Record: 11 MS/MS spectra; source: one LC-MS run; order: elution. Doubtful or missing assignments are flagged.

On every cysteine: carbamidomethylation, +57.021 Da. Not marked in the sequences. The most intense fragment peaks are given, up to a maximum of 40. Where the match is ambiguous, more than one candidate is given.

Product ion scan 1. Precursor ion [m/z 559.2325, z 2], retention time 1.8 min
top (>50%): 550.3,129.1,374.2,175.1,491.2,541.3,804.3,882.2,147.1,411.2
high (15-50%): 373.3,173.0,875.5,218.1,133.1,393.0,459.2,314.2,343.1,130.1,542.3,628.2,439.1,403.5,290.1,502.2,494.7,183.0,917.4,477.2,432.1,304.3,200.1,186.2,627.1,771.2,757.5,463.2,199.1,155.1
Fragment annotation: 129.1 = y1-18, 147.1 = y1, 173.0 = a2, 183.0 = b2-18, 200.1 = y2-18, 218.1 = y2, 343.1 = b3-18, 459.2 = y8^2, 491.2 = y5, 494.7 = y9^2, 550.3 = parent-18^2, 627.1 = b5, 628.2 = y6, 757.5 = y7, 771.2 = b7, 917.4 = y8
Top candidate: EACEHSGEAK
How sure: 0.99
Chemical formula: C43H68N14O19S
Calculated monoisotopic mass: 1116.4506 Da

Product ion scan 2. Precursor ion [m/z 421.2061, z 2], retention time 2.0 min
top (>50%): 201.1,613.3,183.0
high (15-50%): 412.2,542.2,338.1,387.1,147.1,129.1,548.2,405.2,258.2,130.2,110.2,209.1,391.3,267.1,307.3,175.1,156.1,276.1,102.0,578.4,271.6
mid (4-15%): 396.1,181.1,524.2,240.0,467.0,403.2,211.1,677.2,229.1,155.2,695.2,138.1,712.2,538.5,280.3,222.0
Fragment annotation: 102.0 = a1, 110.2 = immonium H, 129.1 = y1-18, 147.1 = y1, 201.1 = a2, 211.1 = b2-18, 229.1 = b2, 258.2 = y2-18, 271.6 = y4^2, 276.1 = y2, 307.3 = y5^2, 387.1 = y3-18, 405.2 = y3, 412.2 = parent-18^2, 542.2 = y4, 548.2 = b5-18, 613.3 = y5, 677.2 = b6-18, 695.2 = b6
Top candidate: EVAHEEK
How sure: 0.99
Chemical formula: C35H56N10O14
Calculated monoisotopic mass: 840.3977 Da

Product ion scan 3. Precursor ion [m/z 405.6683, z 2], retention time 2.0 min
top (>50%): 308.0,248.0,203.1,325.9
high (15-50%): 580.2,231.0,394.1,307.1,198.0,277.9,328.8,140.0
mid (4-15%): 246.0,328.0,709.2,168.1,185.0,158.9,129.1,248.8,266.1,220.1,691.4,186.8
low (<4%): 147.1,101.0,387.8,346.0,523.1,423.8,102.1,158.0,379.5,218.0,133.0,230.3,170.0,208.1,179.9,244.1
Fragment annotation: 129.1 = y1-18, 147.1 = y1, 203.1 = a2, 231.0 = b2, 307.1 = y2, 394.1 = y3, 523.1 = y4, 580.2 = y5, 709.2 = y6
Top candidate: TEGESCK
How sure: 0.95
Chemical formula: C30H51N9O15S
Calculated monoisotopic mass: 809.3225 Da

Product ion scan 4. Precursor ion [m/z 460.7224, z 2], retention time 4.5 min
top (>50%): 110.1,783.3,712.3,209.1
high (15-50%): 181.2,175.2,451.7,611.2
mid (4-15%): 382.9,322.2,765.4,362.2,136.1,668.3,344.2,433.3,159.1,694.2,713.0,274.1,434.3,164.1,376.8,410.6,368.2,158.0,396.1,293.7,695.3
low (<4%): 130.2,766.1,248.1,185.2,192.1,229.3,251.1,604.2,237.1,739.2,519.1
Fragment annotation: 136.1 = immonium Y, 158.0 = y1-17, 159.1 = immonium W, 175.2 = y1, 181.2 = a2, 192.1 = b2-17, 209.1 = b2, 344.2 = y2-17, 451.7 = parent-18^2, 611.2 = y4, 694.2 = y5-18, 712.3 = y5, 765.4 = y6-18, 783.3 = y6
Top candidate: HATYSWR
How sure: 0.85
Chemical formula: C42H57N13O11
Calculated monoisotopic mass: 919.4300 Da

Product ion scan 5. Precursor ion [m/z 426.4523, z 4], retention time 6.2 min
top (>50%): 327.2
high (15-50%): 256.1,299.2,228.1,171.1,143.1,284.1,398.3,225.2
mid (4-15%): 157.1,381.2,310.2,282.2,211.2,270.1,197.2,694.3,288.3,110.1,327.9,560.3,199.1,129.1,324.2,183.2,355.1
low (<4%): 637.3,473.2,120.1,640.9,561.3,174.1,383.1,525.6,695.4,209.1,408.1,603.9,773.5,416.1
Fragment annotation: -
Top candidate: not identified

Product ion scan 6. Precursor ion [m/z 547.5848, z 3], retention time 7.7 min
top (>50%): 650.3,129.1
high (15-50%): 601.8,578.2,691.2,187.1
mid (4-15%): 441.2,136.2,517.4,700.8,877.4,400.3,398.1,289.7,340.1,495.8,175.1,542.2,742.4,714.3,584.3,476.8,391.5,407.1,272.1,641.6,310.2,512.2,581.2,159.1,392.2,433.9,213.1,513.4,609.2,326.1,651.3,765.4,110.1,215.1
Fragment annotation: -
Top candidate: no peptide assigned

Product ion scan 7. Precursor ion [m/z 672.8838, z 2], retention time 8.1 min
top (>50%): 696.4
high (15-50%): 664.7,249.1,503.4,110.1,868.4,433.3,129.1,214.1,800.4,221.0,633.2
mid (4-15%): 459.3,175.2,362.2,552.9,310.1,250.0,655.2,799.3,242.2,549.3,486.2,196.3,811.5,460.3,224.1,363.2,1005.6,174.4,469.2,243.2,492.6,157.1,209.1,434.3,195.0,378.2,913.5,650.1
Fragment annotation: -
Top candidate: unassigned

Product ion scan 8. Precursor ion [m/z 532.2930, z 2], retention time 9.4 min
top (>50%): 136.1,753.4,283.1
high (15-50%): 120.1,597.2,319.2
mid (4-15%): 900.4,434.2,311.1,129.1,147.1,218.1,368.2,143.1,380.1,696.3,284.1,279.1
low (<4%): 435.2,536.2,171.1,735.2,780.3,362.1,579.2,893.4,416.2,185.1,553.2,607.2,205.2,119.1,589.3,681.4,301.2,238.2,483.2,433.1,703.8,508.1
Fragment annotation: -
Top candidate: unidentified

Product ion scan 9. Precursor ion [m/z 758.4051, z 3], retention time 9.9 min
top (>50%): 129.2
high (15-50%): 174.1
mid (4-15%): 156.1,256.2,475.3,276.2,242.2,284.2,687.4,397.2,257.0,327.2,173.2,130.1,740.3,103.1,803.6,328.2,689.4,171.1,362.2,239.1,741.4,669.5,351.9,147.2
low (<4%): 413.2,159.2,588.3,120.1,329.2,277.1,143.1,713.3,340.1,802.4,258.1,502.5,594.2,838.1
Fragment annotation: 129.2 = y1-18, 147.2 = y1, 276.2 = y2, 689.4 = y6, 802.4 = y7
Top candidate: ASVLLASVEEATWNLLDKGEK
How sure: 0.90
Chemical formula: C101H165N25O34
Calculated monoisotopic mass: 2272.1951 Da

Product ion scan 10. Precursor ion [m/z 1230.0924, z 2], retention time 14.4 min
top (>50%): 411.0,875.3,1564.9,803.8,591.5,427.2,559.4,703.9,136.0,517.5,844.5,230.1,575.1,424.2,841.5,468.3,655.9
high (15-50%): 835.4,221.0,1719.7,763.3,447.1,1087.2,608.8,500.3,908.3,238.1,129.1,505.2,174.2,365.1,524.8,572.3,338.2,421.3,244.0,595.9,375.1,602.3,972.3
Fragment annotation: 221.0 = b2, 375.1 = y3, 447.1 = b4-18, 608.8 = b6 or y11^2, 803.8 = y14^2, 844.5 = y8, 972.3 = y9, 1087.2 = y10
Top candidate: YGEDSGLMYDLKDQGGELLSLR
How sure: 0.90
Chemical formula: C106H167N27O38S
Calculated monoisotopic mass: 2458.1686 Da

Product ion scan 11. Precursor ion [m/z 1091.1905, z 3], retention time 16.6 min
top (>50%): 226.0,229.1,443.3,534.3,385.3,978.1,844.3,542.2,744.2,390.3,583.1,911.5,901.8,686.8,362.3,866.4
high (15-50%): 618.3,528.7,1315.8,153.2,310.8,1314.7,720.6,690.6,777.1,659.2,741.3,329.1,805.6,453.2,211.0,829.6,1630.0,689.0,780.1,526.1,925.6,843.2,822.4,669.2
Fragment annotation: -
Top candidate: no peptide assigned

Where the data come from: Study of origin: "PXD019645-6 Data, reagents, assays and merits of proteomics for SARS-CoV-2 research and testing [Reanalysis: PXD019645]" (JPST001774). Cell line lysates digested to peptides, analysed on an Orbitrap Fusion Lumos; includes stable isotope labelled and PRM assays; these runs are reprocessed search results. enzyme=trypsin. The experiment used Orbitrap Fusion Lumos as its mass spectrometer. Fragment m/z values are accurate only to about 0.5.